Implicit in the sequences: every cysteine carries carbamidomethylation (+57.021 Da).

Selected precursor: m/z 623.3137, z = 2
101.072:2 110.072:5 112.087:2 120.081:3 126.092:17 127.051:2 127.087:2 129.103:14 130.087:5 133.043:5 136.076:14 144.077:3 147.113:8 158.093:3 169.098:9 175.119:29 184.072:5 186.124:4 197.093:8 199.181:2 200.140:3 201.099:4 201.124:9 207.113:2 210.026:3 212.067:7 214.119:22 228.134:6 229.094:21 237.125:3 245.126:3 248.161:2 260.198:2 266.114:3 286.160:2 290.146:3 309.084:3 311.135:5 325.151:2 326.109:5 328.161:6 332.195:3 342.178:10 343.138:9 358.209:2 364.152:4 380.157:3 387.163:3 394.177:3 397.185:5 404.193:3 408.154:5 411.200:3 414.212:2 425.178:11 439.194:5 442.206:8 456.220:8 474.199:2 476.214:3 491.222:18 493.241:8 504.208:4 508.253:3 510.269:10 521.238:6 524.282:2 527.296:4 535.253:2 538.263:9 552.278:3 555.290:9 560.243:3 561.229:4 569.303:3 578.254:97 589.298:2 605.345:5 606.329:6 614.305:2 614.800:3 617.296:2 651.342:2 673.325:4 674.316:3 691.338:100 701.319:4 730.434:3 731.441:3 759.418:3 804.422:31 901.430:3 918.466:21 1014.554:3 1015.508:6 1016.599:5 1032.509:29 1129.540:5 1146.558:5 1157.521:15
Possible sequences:
* VNNNLISSNDR, 0.99
Elemental formula: C49H84N18O20 | Explained intensity: 66% | Cleavages seen: 10 of 10 | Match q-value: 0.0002 | From protein: Trailer hitch homolog, putative (PF3D7_1474900, Q8IK89) | Species: Plasmodium falciparum | Observed mass: 1244.613 Da | Residues whose order the peaks leave open: none
What each peak is: y1 +R at 175.12, y2 +D at 290.15, y3 +N at 404.19, y4 +S at 491.22, y5 +S at 578.25, y6 +I at 691.34, y7 +L at 804.42, y8 +N at 918.47, y9 +N at 1032.51, y10 +N at 1146.56, b2 +VN at 214.12, b3 +N at 328.16, b4 +N at 442.21, b5 +L at 555.29, y1-NH3 at 158.09, y3-NH3 at 387.16, y4-NH3 at 474.20, y5-H2O at 560.24, y5-NH3 at 561.23, y6-H2O at 673.33, y6-NH3 at 674.32, b2-NH3 at 197.09, b3-NH3 at 311.14, b4-NH3 at 425.18, b5-NH3 at 538.26, b6-NH3 at 651.34, a2 at 186.12, a4 at 414.21, a5 at 527.30, prec-H2O^2 at 614.31, prec-NH3^2 at 614.80, int NL-CO at 200.14, int NN-CO at 201.10, int IS at 201.12, int NL at 228.13, int NN at 229.09, int NNL at 342.18, int NNN at 343.14, int NNNL at 456.22, imm. R-NH3 at 112.09

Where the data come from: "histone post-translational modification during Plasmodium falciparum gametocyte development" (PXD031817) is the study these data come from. Origin (species): Plasmodium falciparum 3D7. The study characterizes histone post-translational modifications in Plasmodium falciparum gametocytes across development. Histones were extracted from early (day 4, stage II), middle (day 8, stage III-IV) and late (day 12, stage V) gametocytes and analysed by mass spectrometry. Sample details: strain: 3D7; material: gametocytes; extract: acid-extracted histones, in-gel digest. Protease used: trypsin. The instrument used was Q Exactive Plus.